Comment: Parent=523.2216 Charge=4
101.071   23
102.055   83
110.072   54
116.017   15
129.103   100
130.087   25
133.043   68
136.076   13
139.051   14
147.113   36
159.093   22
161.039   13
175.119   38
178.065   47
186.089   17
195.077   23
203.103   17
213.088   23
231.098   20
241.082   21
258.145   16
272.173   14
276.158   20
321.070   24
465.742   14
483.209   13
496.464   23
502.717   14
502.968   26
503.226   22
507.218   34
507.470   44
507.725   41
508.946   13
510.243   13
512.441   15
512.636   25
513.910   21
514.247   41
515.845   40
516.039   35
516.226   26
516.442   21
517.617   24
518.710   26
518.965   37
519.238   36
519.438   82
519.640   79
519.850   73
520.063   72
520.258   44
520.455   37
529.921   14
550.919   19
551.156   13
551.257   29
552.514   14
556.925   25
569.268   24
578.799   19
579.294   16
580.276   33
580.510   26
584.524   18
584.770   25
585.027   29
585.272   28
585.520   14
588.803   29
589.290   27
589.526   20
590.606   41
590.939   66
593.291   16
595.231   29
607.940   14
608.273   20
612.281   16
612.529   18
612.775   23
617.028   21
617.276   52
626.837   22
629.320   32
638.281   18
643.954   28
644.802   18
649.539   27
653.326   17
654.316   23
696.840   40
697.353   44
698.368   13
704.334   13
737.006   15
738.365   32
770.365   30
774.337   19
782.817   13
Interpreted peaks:
y1-H2O 129.103
imm E 102.055
a1 133.043
y14(3+) isotope 590.939
y14(3+) 590.606
y11(2+) 696.840
parent-NH3(4+) 518.965
y1 147.113
y12-CH4SO(2+) 738.365
y12(2+) 770.365
y9(2+) 588.803
y4 595.231
y15(3+) 643.954
y13(3+) 556.925
y1-NH3 130.087
b2 321.070
imm Q 101.071
y12(3+) 513.910
y10(2+) 653.326
b4 551.156
Best match: C[Carbamidomethyl]C[Carbamidomethyl]TEM[Oxidation]SELRSPKC[Carbamidomethyl]QC[Carbamidomethyl]K 0.99
Modified residues: carbamidomethylation on C1, carbamidomethylation on C2, oxidation on M5, carbamidomethylation on C13 and carbamidomethylation on C15 | Calculated monoisotopic mass: 2088.8519 Da | Precursor error: +2.6 ppm | Observed mass: 2088.857 Da | Order not shown by the fragments: L8-K12, C13-C15

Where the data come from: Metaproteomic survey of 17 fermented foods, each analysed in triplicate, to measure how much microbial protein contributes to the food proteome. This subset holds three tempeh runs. Sample details: material: tempeh; extract: SDS lysate, S-Trap tryptic peptides. Cleaved with trypsin. For these measurements the instrument was Orbitrap Exploris 480 and fragmentation was done by HCD.